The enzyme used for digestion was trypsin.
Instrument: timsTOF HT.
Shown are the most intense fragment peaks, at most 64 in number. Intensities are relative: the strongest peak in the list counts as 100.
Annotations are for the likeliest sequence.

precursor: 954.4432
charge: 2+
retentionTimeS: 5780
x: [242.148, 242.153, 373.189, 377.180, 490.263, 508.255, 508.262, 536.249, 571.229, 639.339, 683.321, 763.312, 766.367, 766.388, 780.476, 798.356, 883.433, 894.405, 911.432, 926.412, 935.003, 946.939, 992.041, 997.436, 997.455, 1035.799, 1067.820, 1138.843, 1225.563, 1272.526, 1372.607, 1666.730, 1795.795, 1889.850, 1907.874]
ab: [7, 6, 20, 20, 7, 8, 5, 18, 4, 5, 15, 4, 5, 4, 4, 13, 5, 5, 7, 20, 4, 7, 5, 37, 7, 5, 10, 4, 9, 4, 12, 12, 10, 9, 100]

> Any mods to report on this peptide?
Yes, it has carbamidomethylation on C9.

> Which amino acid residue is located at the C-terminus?
Arginine, written R.

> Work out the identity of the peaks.
377.18 y3 +SDR; 490.26 y4 +I; 766.37 y6 +EF; 926.41 y7 +C[+57.0215]; 997.44 y8 +A; 1225.56 y10 +DI; 1372.61 y11 +F; 1666.73 y13 +MY; 242.15 b2 +LQ; 373.19 b3 +M; 536.25 b4 +Y; 683.32 b5 +F; 798.36 b6 +D; 911.43 b7 +I; 894.41 b7-NH3; 508.26 a4; 883.43 a7; 1907.87 precursor

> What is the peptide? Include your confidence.
1) LQMYFDIAC[+57.0215]EFISDR, high, 99%

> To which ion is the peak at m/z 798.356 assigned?
At m/z 798.356 the ion is b6, which denotes the first 6 residues (LQMYFD), charge 1+.

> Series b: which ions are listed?
b2, b3, b4, b5, b6 and b7.